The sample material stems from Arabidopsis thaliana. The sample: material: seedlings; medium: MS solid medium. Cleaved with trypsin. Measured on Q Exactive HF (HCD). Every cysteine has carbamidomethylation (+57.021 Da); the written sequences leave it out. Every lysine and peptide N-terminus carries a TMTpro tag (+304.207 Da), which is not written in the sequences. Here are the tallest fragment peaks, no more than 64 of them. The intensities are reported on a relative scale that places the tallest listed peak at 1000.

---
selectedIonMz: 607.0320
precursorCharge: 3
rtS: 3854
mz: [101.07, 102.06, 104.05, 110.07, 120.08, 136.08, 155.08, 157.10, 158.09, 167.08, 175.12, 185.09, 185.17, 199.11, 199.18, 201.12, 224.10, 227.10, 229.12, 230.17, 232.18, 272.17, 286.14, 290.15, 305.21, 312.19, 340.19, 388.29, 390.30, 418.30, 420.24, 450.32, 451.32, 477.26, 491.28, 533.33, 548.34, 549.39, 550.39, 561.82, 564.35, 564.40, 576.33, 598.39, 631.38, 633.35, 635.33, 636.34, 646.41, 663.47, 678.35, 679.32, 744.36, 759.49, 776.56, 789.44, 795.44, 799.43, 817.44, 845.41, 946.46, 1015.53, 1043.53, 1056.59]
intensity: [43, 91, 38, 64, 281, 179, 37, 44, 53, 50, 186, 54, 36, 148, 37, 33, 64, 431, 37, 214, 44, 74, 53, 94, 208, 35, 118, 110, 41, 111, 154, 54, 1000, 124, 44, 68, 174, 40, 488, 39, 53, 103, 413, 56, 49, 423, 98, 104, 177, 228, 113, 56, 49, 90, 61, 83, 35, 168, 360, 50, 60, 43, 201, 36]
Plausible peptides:
* DGVGPSPEILVK | 0.99
Modifications: only the fixed ones; Precursor mass error: -0.3 ppm; Backbone bonds with an ion: 9 of 11; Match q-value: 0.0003; Precursor neutral mass: 1818.074 Da; Order not shown by the fragments: P5-S6, P7-E8
Identified fragments:
- imm. E, 102.06
- int(GP), 155.08
- int(GV), 157.10
- int(PS-H2O), 167.08
- int(PS), 185.09
- int(PE-CO), 199.11
- int(PE), 227.10
- whole tag, 305.21
- int(PEI), 340.19
- b1+, 420.24
- y1+, 451.32
- b2+, 477.26
- a3+, 548.34
- y2+, 550.39
- b3+, 576.33
- b4+, 633.35
- y3+, 663.47
- y4+, 776.56
- a6+, 789.44
- b6-H2O+, 799.43
- b6+, 817.44
- a8+, 1015.53
- b8+, 1043.53